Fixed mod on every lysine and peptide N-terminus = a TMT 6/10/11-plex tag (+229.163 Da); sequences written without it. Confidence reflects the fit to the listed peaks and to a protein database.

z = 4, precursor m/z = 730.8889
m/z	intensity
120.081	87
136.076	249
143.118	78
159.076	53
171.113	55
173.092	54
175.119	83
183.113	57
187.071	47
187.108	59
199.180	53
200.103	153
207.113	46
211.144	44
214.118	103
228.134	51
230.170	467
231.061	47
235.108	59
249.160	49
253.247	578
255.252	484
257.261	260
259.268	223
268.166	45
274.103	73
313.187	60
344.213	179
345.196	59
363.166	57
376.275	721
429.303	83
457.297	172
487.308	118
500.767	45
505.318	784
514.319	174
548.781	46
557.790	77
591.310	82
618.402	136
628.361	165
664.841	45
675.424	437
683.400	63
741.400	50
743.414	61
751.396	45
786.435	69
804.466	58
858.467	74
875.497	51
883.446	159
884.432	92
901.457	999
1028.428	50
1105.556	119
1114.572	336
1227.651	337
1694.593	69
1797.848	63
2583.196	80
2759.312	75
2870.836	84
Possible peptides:
- NIGNTGDVNLYAQLIDDAEGLEK, 0.99
Theoretical neutral mass: 2919.5231 Da
Precursor error: +1.2 ppm
Intensity explained: 68%
Backbone bonds with an ion: 15 of 22
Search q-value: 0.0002
Measured neutral mass: 2919.526 Da
Identified fragments: 901.46 b(7) | 505.32 y(2) | 376.28 y(1) | 230.17 cleaved tag | 675.42 y(4) | 1227.65 b(10) | 1114.57 b(9) | 136.08 imm Y | 344.21 b(1) | 514.32 b(3) | 457.30 b(2) | 628.36 b(4) | 883.45 b(7)-H2O | 200.10 AQ internal | 618.40 y(3) | 1105.56 y(8) | 487.31 y(2)-H2O | 214.12 VN internal | 884.43 b(7)-NH3 | 429.30 a(2) | 143.12 IG-CO internal | 274.10 TGD internal | 786.44 b(6) | 313.19 AQL internal | 235.11 YA internal | 804.47 y(5) | 363.17 YAQ internal | 171.11 IG internal | 159.08 TG internal | 228.13 NL internal | 875.50 y(6) | 187.07 DA internal | 231.06 DD internal | 207.11 YA-CO internal

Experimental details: Origin (species): Lathyrus oleraceus subsp. oleraceus. Sample conditions: material: seed protein isolate. The peptides come from proteins digested with trypsin. MS used: Q Exactive.